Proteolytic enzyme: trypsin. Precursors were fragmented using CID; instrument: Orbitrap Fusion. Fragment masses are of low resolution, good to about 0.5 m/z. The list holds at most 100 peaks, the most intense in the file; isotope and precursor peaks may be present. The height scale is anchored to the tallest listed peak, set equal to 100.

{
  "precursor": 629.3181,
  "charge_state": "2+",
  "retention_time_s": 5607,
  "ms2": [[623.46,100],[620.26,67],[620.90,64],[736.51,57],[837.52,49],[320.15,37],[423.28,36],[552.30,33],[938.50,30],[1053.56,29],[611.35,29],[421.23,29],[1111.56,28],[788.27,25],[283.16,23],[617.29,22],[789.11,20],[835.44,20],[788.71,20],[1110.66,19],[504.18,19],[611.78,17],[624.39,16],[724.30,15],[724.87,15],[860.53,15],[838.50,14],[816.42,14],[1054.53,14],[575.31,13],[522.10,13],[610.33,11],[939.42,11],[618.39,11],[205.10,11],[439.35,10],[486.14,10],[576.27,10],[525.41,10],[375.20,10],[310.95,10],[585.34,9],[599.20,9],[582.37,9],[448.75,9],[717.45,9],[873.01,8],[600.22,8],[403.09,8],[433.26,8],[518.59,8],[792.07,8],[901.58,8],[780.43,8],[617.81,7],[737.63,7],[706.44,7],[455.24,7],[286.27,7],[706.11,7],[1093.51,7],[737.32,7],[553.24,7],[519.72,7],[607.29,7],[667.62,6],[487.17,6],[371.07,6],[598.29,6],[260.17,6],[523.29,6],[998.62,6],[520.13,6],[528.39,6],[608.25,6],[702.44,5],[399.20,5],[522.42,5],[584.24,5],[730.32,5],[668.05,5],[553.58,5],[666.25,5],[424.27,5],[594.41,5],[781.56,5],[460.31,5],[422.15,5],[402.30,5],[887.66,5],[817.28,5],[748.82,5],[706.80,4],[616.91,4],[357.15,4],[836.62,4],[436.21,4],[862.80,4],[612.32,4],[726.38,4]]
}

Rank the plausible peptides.
FGDTTLAEYLK (confidence 0.99)

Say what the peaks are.
260.17 y2, 423.28 y3, 552.30 y4, 623.46 y5, 736.51 y6, 837.52 y7, 938.50 y8, 1053.56 y9, 1110.66 y10, 205.10 b2, 320.15 b3, 421.23 b4, 706.44 b7, 835.44 b8, 998.62 b9, 1111.56 b10, 504.18 b5-H2O, 617.29 b6-H2O, 620.26 parent-H2O^2, 422.15 b4+i, 424.27 y3+i, 553.24 y4+i, 624.39 y5+i, 737.32 y6+i, 836.62 b8+i, 838.50 y7+i, 939.42 y8+i, 1054.53 y9+i